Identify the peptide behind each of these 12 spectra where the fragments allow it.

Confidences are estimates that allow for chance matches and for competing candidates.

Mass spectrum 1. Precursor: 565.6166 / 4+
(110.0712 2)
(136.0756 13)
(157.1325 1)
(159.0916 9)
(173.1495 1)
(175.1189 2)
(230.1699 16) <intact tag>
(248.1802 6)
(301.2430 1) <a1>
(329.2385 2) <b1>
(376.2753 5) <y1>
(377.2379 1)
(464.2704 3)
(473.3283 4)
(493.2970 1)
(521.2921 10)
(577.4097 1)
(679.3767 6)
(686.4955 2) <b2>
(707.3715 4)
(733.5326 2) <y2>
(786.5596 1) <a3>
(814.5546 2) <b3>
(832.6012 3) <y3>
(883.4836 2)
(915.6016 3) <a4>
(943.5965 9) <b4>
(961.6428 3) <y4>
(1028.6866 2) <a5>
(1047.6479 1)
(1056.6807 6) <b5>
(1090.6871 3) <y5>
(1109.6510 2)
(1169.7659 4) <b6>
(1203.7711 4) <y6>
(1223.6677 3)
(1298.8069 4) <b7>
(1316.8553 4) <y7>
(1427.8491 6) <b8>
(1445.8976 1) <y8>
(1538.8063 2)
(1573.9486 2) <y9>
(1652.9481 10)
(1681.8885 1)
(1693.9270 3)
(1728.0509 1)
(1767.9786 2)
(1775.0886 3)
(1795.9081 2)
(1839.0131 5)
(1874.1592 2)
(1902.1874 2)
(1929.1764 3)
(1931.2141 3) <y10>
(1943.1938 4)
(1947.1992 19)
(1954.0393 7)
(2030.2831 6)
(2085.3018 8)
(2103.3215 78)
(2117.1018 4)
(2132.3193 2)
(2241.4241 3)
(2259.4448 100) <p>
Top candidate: (+229.16)-VK(+229.16)QELLEEVK(+229.16)K(+229.16) (confident)
Chemical formula: C92[13C]16H187N19[15N]4O27

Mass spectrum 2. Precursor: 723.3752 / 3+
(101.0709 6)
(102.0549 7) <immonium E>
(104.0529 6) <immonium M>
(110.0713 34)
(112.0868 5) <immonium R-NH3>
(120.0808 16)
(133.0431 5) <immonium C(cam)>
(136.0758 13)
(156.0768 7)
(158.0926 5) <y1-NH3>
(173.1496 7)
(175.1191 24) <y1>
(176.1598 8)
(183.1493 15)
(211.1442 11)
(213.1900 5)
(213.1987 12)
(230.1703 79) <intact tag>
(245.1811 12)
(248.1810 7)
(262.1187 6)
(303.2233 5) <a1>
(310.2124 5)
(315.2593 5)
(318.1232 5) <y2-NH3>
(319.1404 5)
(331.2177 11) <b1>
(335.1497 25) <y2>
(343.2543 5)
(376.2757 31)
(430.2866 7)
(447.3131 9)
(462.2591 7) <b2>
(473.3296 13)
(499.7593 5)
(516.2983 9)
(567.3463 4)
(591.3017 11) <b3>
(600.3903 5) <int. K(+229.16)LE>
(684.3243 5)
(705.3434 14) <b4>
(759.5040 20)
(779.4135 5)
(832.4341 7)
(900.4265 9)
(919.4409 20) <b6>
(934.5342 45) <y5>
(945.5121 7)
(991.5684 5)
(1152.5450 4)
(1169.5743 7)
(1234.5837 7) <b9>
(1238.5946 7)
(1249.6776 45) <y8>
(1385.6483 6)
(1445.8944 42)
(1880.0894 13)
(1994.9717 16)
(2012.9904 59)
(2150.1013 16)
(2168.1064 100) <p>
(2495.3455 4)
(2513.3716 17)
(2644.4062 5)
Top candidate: (+229.16)-TMENVDSLDK(+229.16)LEC(+57.02)R (confident)
Chemical formula: C84[13C]8H156N22[15N]2O31S2

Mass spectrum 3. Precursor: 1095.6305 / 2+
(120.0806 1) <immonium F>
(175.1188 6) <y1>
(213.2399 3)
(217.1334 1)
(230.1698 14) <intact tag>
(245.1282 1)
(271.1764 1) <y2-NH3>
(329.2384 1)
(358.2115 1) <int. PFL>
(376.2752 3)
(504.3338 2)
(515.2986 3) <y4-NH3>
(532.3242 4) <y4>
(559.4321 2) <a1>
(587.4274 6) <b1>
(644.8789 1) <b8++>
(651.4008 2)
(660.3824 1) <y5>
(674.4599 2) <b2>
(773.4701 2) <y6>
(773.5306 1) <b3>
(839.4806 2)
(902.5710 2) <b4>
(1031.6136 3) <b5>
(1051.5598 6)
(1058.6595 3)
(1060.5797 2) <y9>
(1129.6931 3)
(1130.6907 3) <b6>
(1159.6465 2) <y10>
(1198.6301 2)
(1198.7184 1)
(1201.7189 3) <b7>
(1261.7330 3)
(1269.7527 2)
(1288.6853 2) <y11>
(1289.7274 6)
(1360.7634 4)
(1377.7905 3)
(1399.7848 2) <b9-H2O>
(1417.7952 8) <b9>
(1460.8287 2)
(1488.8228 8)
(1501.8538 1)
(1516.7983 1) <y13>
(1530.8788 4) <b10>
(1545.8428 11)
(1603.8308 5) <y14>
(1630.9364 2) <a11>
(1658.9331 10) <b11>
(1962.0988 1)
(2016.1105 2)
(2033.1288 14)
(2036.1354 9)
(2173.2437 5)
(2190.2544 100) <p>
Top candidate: (+229.16)-K(+229.16)SVEEVASEIQPFLR (confident)
Chemical formula: C93[13C]8H166N22[15N]2O29

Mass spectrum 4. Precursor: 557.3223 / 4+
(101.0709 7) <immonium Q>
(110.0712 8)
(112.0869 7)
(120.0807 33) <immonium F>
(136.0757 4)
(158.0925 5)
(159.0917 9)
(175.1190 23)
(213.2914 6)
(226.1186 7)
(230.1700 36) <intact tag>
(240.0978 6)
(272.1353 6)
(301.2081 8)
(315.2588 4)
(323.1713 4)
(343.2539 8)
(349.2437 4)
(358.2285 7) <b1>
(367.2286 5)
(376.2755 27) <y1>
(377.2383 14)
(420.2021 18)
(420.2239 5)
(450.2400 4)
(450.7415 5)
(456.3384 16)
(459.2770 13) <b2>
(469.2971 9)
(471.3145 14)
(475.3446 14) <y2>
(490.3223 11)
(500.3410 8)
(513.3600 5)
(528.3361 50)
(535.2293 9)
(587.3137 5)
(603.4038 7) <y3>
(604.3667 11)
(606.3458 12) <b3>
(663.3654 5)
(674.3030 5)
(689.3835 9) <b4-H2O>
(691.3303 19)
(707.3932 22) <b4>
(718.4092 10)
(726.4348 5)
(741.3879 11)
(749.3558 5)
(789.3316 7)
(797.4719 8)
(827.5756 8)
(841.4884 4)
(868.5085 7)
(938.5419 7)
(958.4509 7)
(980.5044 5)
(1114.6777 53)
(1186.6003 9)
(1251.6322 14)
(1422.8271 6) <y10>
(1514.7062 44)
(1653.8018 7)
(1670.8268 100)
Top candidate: (+229.16)-QTFTPPPQLQQQQVK(+229.16) (confident)
Chemical formula: C95[13C]8H166N24[15N]2O28

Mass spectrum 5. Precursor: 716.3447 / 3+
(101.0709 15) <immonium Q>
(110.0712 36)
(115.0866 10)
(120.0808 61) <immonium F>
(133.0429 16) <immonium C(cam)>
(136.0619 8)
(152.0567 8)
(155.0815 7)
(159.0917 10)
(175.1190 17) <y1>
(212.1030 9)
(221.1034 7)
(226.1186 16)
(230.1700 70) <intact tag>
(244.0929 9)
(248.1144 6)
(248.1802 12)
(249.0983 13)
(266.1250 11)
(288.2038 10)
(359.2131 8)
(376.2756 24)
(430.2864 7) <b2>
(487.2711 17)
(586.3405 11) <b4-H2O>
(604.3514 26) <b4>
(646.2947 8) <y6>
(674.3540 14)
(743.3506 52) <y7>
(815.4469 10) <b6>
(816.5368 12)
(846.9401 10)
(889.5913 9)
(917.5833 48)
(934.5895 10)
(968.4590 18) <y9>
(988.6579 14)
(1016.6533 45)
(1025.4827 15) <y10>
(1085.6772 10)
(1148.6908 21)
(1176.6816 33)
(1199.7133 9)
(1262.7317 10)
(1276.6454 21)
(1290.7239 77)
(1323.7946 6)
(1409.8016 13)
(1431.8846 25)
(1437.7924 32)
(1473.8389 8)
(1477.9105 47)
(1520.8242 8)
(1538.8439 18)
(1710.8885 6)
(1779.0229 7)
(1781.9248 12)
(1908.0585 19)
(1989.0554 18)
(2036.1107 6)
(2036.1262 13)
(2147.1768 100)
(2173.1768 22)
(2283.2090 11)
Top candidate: (+229.16)-SLSSPNC(+57.02)FGPQPGGPEMR (fairly confident)
Chemical formula: C88[13C]4H144N25[15N]O29S2

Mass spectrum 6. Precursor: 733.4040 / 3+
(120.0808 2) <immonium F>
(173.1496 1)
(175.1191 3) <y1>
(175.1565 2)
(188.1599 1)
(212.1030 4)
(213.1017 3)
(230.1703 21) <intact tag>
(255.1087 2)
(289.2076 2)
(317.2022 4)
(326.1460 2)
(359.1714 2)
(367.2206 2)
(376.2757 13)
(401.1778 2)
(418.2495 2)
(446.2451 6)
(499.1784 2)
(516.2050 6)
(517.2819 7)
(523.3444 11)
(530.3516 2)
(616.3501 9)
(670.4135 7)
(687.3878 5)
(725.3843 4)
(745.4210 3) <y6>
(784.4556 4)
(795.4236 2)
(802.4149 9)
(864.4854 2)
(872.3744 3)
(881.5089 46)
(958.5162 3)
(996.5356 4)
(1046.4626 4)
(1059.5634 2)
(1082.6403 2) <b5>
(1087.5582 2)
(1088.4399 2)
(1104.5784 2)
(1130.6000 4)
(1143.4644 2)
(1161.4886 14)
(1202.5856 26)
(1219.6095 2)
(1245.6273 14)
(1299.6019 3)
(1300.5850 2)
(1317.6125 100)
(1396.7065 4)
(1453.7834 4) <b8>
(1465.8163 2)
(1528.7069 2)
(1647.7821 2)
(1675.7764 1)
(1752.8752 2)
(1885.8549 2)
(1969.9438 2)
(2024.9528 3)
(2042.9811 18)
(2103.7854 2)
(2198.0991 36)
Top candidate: (+229.16)-FK(+229.16)GYQQQDSQELLR (tentative)

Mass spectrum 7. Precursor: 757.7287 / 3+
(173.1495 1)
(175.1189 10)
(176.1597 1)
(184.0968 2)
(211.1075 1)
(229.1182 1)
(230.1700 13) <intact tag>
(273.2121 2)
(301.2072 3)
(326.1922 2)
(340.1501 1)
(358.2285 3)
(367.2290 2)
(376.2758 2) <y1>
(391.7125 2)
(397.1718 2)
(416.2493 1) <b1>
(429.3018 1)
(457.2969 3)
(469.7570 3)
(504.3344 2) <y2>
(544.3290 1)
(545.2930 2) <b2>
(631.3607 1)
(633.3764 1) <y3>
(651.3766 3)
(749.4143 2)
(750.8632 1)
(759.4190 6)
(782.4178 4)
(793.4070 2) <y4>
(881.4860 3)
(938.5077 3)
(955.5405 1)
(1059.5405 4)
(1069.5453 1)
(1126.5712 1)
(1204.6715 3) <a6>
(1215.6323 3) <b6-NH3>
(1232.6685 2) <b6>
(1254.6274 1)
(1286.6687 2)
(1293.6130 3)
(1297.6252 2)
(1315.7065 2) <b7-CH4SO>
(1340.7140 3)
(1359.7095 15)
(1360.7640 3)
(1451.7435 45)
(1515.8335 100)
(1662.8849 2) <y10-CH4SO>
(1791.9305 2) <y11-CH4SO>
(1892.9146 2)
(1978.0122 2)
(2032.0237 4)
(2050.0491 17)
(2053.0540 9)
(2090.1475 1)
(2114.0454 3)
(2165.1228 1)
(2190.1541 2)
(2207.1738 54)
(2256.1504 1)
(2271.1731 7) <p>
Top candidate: (+229.16)-WESENK(+229.16)M(+15.99)VC(+57.02)EQK(+229.16) (fairly confident)
Chemical formula: C89[13C]12H162N21[15N]3O30S2

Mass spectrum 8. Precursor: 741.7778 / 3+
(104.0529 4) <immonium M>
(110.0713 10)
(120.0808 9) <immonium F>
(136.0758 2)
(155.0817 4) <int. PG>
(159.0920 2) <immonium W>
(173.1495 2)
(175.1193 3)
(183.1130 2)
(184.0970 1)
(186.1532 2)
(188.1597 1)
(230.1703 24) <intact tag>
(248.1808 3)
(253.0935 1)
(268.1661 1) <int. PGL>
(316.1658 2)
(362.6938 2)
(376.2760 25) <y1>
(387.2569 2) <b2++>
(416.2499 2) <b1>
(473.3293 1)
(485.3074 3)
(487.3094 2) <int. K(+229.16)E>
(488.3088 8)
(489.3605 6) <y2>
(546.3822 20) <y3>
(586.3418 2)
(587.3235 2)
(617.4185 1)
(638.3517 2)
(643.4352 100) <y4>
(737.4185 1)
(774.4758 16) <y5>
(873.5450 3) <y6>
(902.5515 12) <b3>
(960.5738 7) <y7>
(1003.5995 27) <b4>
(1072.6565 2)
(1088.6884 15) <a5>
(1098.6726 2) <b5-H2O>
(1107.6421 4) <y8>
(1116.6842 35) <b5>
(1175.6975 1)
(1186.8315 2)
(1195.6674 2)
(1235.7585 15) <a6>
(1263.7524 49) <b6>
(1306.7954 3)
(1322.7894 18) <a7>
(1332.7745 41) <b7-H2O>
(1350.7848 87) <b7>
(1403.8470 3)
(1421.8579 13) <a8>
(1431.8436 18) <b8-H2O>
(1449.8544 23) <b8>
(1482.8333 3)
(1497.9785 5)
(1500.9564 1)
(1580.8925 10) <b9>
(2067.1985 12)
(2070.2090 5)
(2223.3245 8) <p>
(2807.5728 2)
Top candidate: (+229.16)-WK(+229.16)ETLFSVMPGLK(+229.16) (confident)
Chemical formula: C97[13C]12H174N19[15N]3O24S

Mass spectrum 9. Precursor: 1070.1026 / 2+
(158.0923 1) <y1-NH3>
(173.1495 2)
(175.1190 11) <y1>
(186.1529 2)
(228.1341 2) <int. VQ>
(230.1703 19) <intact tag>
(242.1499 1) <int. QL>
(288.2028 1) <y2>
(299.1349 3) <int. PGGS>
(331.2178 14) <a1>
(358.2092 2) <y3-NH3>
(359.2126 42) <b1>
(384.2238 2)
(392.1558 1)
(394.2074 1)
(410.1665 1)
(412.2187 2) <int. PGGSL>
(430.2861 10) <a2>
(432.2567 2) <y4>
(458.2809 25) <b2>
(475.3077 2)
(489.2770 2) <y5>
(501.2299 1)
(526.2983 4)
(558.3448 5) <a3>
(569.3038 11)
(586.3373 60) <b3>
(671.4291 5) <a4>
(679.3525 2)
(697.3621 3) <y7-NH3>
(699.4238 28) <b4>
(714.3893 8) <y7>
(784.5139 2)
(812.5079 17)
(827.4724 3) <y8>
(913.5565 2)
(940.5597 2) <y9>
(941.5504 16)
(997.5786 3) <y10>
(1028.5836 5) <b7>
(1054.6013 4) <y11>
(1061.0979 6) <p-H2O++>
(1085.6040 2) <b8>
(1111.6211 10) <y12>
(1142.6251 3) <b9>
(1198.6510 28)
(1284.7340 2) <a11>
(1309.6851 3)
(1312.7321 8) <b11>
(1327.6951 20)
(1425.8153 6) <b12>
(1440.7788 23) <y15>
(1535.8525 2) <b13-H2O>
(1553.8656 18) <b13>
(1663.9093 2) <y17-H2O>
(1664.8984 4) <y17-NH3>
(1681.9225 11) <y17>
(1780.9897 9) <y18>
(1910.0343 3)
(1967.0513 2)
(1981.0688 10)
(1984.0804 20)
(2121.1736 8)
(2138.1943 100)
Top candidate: (+229.16)-EVQLVETGGGLIQPGGSLR (confident)
Chemical formula: C90[13C]4H160N25[15N]O30

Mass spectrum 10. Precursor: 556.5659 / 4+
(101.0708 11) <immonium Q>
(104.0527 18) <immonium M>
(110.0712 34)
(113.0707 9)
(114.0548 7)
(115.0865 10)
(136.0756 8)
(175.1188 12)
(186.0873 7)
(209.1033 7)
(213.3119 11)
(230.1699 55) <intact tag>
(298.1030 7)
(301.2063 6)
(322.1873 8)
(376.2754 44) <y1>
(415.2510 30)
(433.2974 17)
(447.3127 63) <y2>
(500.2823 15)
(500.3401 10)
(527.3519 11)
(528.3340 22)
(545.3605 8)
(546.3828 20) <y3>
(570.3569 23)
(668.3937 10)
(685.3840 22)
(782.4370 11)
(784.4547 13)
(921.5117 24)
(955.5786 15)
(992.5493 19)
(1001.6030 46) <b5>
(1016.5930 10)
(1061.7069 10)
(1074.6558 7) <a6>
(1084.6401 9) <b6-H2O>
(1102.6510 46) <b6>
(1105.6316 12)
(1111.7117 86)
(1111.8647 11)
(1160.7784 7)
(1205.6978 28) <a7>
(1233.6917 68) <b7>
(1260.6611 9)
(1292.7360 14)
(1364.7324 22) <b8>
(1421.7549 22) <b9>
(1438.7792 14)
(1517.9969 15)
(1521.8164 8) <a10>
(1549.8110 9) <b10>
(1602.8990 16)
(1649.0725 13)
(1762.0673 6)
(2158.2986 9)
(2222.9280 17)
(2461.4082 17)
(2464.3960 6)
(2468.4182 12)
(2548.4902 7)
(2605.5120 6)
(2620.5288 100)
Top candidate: (+229.16)-LK(+229.16)EGDTMMGQQVAK(+229.16) (confident)
Chemical formula: C87[13C]12H170N21[15N]3O28S2

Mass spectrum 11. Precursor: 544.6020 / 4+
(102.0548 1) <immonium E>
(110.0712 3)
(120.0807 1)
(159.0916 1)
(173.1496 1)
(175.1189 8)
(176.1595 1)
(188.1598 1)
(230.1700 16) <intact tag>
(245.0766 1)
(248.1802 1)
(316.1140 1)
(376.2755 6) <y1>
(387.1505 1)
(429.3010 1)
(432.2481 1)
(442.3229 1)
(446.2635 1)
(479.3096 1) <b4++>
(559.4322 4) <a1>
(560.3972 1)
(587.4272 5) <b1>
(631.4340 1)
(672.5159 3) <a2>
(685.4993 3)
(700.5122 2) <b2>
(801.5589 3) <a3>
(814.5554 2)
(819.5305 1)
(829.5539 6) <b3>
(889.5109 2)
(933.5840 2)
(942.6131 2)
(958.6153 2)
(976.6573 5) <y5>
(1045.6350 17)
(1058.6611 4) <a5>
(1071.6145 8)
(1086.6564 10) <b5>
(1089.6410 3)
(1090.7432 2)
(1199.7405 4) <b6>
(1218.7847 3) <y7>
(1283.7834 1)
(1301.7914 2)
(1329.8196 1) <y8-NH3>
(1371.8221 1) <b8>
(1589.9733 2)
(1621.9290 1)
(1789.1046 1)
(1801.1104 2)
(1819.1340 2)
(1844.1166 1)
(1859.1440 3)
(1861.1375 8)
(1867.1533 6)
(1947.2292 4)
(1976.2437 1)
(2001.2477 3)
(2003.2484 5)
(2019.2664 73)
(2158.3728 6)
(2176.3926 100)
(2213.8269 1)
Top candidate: (+229.16)-K(+229.16)IEQELTAAK(+229.16)K(+229.16) (fairly confident)
Chemical formula: C87[13C]16H179N19[15N]4O26

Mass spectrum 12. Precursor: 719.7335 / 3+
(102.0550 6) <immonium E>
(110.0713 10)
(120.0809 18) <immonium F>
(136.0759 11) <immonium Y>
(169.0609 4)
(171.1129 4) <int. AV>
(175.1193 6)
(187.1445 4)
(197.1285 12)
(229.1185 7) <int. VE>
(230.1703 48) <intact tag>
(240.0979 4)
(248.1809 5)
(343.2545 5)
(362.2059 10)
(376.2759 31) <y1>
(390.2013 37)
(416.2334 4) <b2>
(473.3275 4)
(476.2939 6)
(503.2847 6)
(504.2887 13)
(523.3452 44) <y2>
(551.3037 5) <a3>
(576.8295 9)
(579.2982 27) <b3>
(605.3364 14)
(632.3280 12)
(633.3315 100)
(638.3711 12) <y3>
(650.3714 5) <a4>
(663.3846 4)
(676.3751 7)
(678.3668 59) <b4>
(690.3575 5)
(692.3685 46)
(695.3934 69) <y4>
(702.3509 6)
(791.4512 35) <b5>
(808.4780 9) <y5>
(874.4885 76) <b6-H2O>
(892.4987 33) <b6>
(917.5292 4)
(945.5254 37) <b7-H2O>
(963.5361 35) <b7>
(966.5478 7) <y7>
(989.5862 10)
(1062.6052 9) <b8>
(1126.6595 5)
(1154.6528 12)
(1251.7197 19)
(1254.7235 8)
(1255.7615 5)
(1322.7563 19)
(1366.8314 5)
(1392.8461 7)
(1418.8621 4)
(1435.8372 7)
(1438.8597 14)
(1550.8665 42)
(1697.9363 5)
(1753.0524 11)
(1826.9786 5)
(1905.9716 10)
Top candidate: (+229.16)-EGYVLTAVEGTIGDFK(+229.16) (confident)
Chemical formula: C93[13C]8H159N19[15N]2O30

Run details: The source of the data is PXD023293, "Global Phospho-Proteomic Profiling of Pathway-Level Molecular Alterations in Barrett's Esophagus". This sample is of Homo sapiens origin. Digestion: trypsin. Mass spectrometer used: Q Exactive HF-X. The peak lists were processed by MaxQuant, which moves fragments of known charge to their 1+ m/z.